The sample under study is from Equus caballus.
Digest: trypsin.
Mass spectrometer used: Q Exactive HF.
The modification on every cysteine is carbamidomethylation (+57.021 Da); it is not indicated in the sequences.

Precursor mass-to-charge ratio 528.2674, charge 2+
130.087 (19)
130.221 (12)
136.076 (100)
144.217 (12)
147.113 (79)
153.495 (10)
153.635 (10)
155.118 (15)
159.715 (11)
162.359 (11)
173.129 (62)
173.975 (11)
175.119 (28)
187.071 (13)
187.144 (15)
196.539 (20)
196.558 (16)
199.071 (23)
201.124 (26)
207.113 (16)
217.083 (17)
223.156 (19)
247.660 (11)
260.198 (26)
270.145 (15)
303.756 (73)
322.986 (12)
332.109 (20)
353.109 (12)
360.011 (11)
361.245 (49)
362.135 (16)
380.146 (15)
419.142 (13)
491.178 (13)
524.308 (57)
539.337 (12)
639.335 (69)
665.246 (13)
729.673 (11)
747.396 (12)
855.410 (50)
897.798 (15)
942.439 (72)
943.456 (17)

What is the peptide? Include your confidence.
LSSEDYTLK
Conf.: 99%
Not ruled out: none close

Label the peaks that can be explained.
{"147.11": "y1", "260.20": "y2", "361.25": "y3", "524.31": "y4", "639.34": "y5", "855.41": "y7", "942.44": "y8", "201.12": "b2", "130.09": "y1-NH3", "270.15": "b3-H2O", "173.13": "a2", "199.07": "int. SE-H2O", "217.08": "int. SE", "332.11": "int. SED", "362.14": "int. DYT-H2O", "380.15": "int. DYT", "419.14": "int. SSED", "136.08": "immonium Y"}

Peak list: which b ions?
b2.

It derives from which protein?
Cathepsin D (CTSD, A0A9L0TJA6), residues 351 to 359.